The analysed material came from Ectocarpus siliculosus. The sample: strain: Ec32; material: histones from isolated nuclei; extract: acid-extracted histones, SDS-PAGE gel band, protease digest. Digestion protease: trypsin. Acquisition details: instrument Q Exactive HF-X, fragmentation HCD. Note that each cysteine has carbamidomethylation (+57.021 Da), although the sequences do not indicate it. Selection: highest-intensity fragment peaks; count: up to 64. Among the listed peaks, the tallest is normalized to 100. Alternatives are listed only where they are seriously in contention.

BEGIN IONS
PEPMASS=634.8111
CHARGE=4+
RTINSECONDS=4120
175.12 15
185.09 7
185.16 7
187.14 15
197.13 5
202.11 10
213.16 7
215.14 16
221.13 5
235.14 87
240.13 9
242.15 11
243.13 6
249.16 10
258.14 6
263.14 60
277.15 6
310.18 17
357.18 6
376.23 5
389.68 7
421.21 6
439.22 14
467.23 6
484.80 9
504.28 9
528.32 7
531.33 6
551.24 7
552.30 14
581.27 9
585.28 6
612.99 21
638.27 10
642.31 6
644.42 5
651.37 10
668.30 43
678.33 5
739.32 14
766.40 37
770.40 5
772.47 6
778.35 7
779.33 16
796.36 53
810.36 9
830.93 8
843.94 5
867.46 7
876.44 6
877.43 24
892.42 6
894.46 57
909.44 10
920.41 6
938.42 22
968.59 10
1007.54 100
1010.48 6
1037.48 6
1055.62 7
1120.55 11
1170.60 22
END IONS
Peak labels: 175.12 y1, 467.23 y3, 581.27 y4, 668.30 y5, 796.36 y6, 909.44 y7, 1010.48 y8, 1037.48 y18^2, 215.14 b2, 1120.55 b10, 642.31 b11^2, 778.35 y6-18, 779.33 y6-17, 389.68 y6-18^2, 197.13 b2-18, 187.14 a2
Hits:
1. LTFTEKDGIDYAATTIQSNYER (near certain)
Molecular formula: C111H170N28O40
Theoretical neutral mass: 2535.2129 Da
Matched intensity: 24%
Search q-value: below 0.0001
Species: Ectocarpus siliculosus
Neutral mass: 2535.215 Da
Order not shown by the fragments: L1-T2, F3-T4, E5-D10, A12-T14, Y20-E21
Probably mixed in: VYLQDVLEYK [z=2] - 263.14 b2, 310.18 y2, 439.22 y3, 552.30 y4, 651.37 y5, 766.40 y6, 894.46 y7, 1007.54 y8, 1170.60 y9